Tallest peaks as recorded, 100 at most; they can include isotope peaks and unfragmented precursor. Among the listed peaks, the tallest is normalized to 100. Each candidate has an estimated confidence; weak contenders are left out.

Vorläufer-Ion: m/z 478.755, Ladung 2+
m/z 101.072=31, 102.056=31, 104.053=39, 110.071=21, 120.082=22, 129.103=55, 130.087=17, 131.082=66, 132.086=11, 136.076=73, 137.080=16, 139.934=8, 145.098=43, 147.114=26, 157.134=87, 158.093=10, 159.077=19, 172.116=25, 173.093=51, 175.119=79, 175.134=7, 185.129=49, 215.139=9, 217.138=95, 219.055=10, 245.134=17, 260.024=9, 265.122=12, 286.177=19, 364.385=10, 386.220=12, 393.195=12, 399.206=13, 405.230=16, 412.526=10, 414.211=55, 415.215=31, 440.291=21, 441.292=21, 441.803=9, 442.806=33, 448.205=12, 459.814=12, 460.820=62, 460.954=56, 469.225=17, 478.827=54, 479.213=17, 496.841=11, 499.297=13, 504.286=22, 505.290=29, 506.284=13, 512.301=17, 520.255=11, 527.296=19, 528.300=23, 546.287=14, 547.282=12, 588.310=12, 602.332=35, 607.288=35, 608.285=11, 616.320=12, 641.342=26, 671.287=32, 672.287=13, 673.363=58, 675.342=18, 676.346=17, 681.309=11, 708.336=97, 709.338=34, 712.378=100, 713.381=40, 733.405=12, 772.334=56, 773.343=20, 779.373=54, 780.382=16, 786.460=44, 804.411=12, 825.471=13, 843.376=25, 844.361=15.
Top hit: MLAELSHR, high
Mods: none; Matched intensity: 21%; Cleavages seen: 6 of 7; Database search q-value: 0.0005; Protein: ATP-dependent (S)-NAD(P)H-hydrate dehydratase (NNR2, P36059); Species: Saccharomyces cerevisiae
Annotated peaks: immonium E (102.06), immonium M (104.05), immonium H (110.07), y1-NH3 (158.09), y1 (175.12), a2 (217.14), b2 (245.13), y3 (399.21), y4 (512.30), y5 (641.34), y6 (712.38), y6 13C (713.38), y7 (825.47)

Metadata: The sample was prepared from Saccharomyces cerevisiae. Sample details: material: mitochondria; genotype: fmp40 deletion; method: Orbitrap Exploris 480, DDA positive mode. Enzyme used for proteolysis: trypsin. Fragmentation type: HCD.